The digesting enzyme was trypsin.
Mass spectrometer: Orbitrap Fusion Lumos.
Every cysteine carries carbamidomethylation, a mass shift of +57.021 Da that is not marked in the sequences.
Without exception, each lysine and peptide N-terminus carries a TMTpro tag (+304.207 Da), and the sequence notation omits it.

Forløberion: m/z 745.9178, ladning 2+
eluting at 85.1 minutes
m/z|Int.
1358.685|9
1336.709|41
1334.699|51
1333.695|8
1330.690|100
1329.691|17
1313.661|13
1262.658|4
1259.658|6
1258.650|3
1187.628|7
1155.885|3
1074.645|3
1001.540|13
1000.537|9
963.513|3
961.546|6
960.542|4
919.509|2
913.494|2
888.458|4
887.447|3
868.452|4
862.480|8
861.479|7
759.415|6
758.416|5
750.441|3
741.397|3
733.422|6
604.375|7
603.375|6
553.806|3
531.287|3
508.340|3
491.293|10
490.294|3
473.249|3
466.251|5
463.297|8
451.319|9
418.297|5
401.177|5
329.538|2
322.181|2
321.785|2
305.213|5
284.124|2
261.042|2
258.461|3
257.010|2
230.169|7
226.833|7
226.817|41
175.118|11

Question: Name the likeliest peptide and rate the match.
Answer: WLEQVLNER
Assignment confidence: 99%

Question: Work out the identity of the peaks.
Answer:
* 175.118 = y1
* 491.293 = b1
* 1000.537 = y8
* 463.297 = a1
* 861.479 = b4
* 604.375 = b2
* 733.422 = b3
* 758.416 = y6
* 305.213 = intact tag
* 401.177 = y3-NH3
* 960.542 = b5
* 531.287 = y4
* 887.447 = y7
* 741.397 = y6-NH3

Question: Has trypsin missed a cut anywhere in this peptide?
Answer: Zero missed sites.

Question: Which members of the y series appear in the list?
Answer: y1, y4, y6, y7 and y8.